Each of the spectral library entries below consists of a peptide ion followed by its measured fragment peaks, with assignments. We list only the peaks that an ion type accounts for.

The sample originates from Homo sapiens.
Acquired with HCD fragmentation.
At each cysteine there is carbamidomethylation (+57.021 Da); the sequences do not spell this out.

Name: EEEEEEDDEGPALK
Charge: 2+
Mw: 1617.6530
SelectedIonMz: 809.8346
mz: [102.055, 129.102, 130.086, 147.111, 231.096, 241.081, 259.092, 260.196, 370.124, 388.132, 428.286, 485.307, 614.350, 729.371, 844.396, 973.440, 1102.485, 1231.522]
relInt: [587, 569, 108, 312, 367, 999, 527, 116, 128, 119, 117, 310, 125, 117, 201, 198, 115, 102]
label: ["a1", "y1-H2O", "y1-NH3", "y1", "a2", "b2-H2O", "b2", "y2", "b3-H2O", "b3", "y4", "y5", "y6", "y7", "y8", "y9", "y10", "y11"]
Match probability: 0.99

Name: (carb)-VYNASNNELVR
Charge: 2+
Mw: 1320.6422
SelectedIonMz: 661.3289
mz: [102.055, 112.087, 115.087, 136.076, 143.081, 158.092, 175.119, 186.087, 202.082, 250.119, 274.186, 278.113, 306.144, 349.150, 387.269, 420.188, 491.226, 516.315, 630.357, 727.371, 744.399, 814.401, 831.430, 902.466, 999.486, 1016.509, 1162.538, 1179.573]
relInt: [25, 29, 475, 999, 242, 87, 375, 36, 40, 40, 62, 253, 85, 43, 87, 44, 35, 49, 61, 39, 151, 43, 389, 247, 77, 203, 77, 89]
label: ["imm. E", "imm. R-NH3", "a1", "imm. Y", "b1", "y1-NH3", "y1", "internal NA", "internal SN", "internal YN-CO", "y2", "internal YN", "b2", "internal YNA", "y3", "b3", "b4", "y4", "y5", "y6-NH3", "y6", "y7-NH3", "y7", "y8", "y9-NH3", "y9", "y10-NH3", "y10"]
Match probability: 0.99

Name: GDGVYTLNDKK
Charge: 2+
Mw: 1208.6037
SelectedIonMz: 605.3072
mz: [129.102, 130.086, 136.076, 145.061, 147.113, 157.097, 173.056, 230.077, 237.123, 244.129, 257.197, 265.118, 272.124, 275.208, 301.151, 311.135, 329.145, 343.161, 358.172, 390.235, 432.234, 441.240, 444.209, 464.214, 487.251, 490.774, 492.209, 504.278, 519.285, 576.799, 596.306, 617.362, 700.400, 701.387, 718.409, 863.464, 864.453, 881.473, 980.540, 1037.564]
relInt: [340, 52, 160, 36, 97, 35, 130, 362, 21, 41, 24, 27, 20, 203, 335, 47, 158, 25, 39, 55, 21, 122, 32, 71, 21, 27, 23, 130, 126, 25, 41, 183, 24, 19, 424, 84, 56, 999, 33, 56]
label: ["y1-H2O", "y1-NH3", "imm. Y", "a2", "y1", "internal GV", "b2", "b3", "internal YT-CO", "internal DK", "y2-H2O", "internal YT", "internal DGV", "y2", "a4", "b4-H2O", "b4", "internal LND", "internal NDK", "y3", "y7-H2O(2+)", "y7(2+)", "internal TLND", "a5", "y4-NH3", "y8(2+)", "b5", "y4", "y9(2+)", "y10(2+)", "precursor-H2O(2+)", "y5", "y6-H2O", "y6-NH3", "y6", "y7-H2O", "y7-NH3", "y7", "y8", "y9"]
Match probability: 0.99